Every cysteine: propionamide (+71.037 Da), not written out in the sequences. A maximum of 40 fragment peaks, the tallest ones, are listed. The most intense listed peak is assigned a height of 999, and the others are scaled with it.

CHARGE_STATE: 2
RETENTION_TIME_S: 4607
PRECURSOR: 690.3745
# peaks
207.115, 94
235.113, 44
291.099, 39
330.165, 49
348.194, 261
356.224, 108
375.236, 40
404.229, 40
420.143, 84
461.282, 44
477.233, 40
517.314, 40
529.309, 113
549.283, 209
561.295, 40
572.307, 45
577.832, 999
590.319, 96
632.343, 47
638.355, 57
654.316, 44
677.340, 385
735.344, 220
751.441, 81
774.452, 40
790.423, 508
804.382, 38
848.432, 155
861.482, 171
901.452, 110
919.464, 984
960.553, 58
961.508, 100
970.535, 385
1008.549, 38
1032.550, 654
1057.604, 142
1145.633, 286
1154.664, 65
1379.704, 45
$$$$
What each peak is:
* 375.236 = y3
* 549.283 = y4
* 677.340 = y5
* 790.423 = y6
* 919.464 = y7
* 1032.550 = y8
* 1145.633 = y9
* 348.194 = b3
* 461.282 = b4
* 590.319 = b5
* 330.165 = y5-H2O^2
* 901.452 = y7-H2O
* 572.307 = b5-H2O
* 207.115 = a2
Match: SFLIEIQCISR
Assignment confidence: 99%
Monoisotopic mass: 1378.7279 Da | Error: +4.8 ppm | Backbone bonds with an ion: 7 of 10 | From protein: Caveolin-1 (CAV1, Q03135)

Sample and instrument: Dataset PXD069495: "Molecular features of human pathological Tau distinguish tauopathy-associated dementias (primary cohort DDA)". The material is from Homo sapiens. Recorded for this sample: material: cerebral cortex; clinical group: chronic traumatic encephalopathy; extract: sarkosyl-insoluble fraction. Enzyme used for proteolysis: trypsin. Run on timsTOF Pro.